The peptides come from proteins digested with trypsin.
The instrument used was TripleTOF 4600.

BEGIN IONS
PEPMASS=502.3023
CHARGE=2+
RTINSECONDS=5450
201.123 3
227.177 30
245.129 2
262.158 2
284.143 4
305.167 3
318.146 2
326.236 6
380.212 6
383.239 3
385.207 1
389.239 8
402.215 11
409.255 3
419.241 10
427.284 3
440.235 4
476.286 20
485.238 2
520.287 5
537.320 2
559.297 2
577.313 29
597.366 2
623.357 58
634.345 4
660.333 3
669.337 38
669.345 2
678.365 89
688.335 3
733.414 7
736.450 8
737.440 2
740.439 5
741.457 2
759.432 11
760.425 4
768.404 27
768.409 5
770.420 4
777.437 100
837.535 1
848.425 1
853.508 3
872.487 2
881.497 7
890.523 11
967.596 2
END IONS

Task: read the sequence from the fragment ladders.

The precursor, m/z 502.3023 with charge state 2+, has neutral mass 1002.590 Da.

Starting from water plus a proton (19.018), the y series reads from the C-terminus:
y(n) 419.241: +400.223 = an open gap
y(n) 520.287: +101.046 = T
y(n) 577.313: +57.026 = G
y(n) 678.365: +101.052 = T
y(n) 777.437: +99.072 = V
y(n) 890.523: +113.086 = L/I
Last y ion to whole peptide (MH+): 113.07 = L/I

b ions, from the N-terminus, starting at a proton (1.007):
b2 227.177: +226.170 = tentatively L/I + L/I
b4 427.284: +200.107 = possibly L/I + S, or T + V (order not shown)

Sequence with mass gaps: LLVTGT[400.223 Da]. Each L may be isoleucine.

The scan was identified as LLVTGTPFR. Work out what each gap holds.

PFR weighs 400.222, for the gap of 400.223.
Whole peptide: calculated 1002.586 Da, measured 1002.590.

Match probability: 0.99
Annotation:
  201.123 internal VT
  227.177 b2
  245.129 internal PF
  305.167 y2-NH3
  380.212 y7-H2O 2+
  402.215 y3-NH3
  419.241 y3
  427.284 b4
  520.287 y4
  559.297 y5-H2O
  577.313 y5
  678.365 y6
  759.432 y7-H2O
  777.437 y7
  872.487 y8-H2O
  890.523 y8